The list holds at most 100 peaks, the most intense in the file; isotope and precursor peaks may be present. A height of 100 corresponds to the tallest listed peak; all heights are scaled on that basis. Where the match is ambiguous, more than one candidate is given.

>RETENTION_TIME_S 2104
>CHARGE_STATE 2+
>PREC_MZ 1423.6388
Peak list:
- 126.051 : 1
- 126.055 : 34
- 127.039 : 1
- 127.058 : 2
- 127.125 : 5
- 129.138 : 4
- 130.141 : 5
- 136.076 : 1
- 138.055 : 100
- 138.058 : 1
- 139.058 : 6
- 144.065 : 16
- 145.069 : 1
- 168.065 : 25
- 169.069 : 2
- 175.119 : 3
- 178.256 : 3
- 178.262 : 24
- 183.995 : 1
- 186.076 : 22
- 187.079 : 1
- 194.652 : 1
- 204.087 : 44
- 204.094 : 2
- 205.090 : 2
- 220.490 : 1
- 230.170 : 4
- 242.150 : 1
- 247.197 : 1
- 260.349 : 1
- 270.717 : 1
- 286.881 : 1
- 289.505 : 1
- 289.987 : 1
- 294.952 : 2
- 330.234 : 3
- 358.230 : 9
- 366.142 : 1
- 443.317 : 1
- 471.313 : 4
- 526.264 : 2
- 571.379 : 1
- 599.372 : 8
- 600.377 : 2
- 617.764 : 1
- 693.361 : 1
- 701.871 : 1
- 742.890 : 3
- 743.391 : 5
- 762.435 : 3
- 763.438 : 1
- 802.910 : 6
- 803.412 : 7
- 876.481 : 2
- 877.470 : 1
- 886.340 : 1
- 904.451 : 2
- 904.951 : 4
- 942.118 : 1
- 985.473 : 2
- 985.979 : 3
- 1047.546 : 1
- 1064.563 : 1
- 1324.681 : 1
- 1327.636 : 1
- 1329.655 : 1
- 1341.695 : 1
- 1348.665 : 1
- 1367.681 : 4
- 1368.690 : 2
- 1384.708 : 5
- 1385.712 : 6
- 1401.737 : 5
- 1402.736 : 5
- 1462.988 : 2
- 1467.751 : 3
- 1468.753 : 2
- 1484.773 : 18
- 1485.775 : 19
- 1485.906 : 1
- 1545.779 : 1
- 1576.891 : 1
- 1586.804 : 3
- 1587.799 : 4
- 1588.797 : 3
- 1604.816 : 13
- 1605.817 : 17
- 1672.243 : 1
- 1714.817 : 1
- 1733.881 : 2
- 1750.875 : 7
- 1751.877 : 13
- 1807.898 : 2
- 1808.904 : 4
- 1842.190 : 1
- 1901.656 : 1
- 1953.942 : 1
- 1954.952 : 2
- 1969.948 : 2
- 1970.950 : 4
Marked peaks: 175.12 -> y1 +R | 526.26 -> y4 +STY | 358.23 -> b1 +[+229.1629]-Q | 471.31 -> b2 +L | 599.37 -> b3 +Q | 762.44 -> b4 +Y | 876.48 -> b5 +N | 1064.56 -> b7 +ST | 330.23 -> a1 | 443.32 -> a2 | 571.38 -> a3 | 138.06 -> HexNAc fragment oxonium | 144.07 -> HexNAc fragment oxonium | 168.07 -> HexNAc-2H2O oxonium | 186.08 -> HexNAc-H2O oxonium | 204.09 -> HexNAc oxonium | 366.14 -> HexHexNAc oxonium | 802.91 -> Y1(2+) | 904.45 -> Y2(2+) | 985.47 -> Y3(2+) | 1401.74 -> Y0 | 1604.82 -> Y1 | 1750.88 -> Y1+Fuc | 1807.90 -> Y2 | 1953.94 -> Y2+Fuc | 1969.95 -> Y3 | 242.15 -> internal LQ | 136.08 -> Imm-Y | 230.17 -> whole tag | 127.13 -> reporter ion | 129.14 -> reporter ion | 130.14 -> reporter ion | 139.06 -> HexNAc fragment oxonium M+1 | 145.07 -> HexNAc fragment oxonium M+1 | 169.07 -> HexNAc-2H2O oxonium M+1 | 187.08 -> HexNAc-H2O oxonium M+1 | 205.09 -> HexNAc oxonium M+1 | 600.38 -> b3 M+1 | 763.44 -> b4 M+1 | 803.41 -> Y1(2+) M+1 | 904.95 -> Y2(2+) M+1 | 985.98 -> Y3(2+) M+1 | 1402.74 -> Y0 M+1 | 1605.82 -> Y1 M+1 | 1751.88 -> Y1+Fuc M+1 | 1808.90 -> Y2 M+1 | 1954.95 -> Y2+Fuc M+1 | 1970.95 -> Y3 M+1
Sequence: [+229.1629]-QLQYN[+1444.5339]STYR 0.90
Monoisotopic mass: 2845.2590 Da; Precursor error: +1.4 ppm; Share of listed intensity explained: 67%; Backbone bonds with an ion: 7 of 8; Species: Cricetulus griseus; Precursor neutral mass: 2845.263 Da; Order taken from the database: S6-T7

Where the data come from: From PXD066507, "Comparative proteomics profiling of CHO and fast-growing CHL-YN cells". The biological material was derived from Cricetulus griseus. Sample details: tmt channels: CHO-K1-IgG cells, CHL-YN-IgG cells, lung tissue (triplicates); fraction: 23. Digestion protease: trypsin. Fragmentation: HCD; instrument: Orbitrap Fusion Lumos.